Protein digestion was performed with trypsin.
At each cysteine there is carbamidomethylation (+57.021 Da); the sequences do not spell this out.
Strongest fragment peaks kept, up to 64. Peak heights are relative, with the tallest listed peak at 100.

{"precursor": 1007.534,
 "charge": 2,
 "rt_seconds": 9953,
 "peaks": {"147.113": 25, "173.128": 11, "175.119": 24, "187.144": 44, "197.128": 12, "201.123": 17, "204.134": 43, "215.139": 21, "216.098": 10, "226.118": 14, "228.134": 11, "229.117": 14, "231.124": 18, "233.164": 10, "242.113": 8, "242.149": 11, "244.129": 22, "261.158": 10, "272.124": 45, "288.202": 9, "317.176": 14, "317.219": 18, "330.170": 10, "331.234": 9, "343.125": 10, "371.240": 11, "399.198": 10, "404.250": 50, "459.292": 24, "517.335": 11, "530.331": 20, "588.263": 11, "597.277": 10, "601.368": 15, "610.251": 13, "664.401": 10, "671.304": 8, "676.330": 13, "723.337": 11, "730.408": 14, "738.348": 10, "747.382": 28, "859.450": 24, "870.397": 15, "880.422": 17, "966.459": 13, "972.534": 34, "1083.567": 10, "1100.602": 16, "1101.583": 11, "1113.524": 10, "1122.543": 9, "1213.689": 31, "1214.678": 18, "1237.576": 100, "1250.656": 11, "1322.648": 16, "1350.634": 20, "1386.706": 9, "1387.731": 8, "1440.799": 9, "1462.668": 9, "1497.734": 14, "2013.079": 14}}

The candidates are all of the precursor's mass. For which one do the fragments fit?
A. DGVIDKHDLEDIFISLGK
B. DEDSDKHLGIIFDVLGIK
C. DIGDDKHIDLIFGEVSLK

A. Matching b and y ions: 13 for A, 2 for B and 3 for C.

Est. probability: 90%
Assignments:
| m/z | ion |
|---|---|
| 147.113 | y1 |
| 204.134 | y2 |
| 244.129 | a3 |
| 272.124 | b3 |
| 317.219 | y3 |
| 404.250 | y4 |
| 517.335 | y5 |
| 664.401 | y6 |
| 747.382 | b7-H2O |
| 880.422 | b8 |
| 1122.543 | b10 |
| 1237.576 | b11 |
| 1350.634 | b12 |
| 1386.706 | y12 |
| 1497.734 | b13 |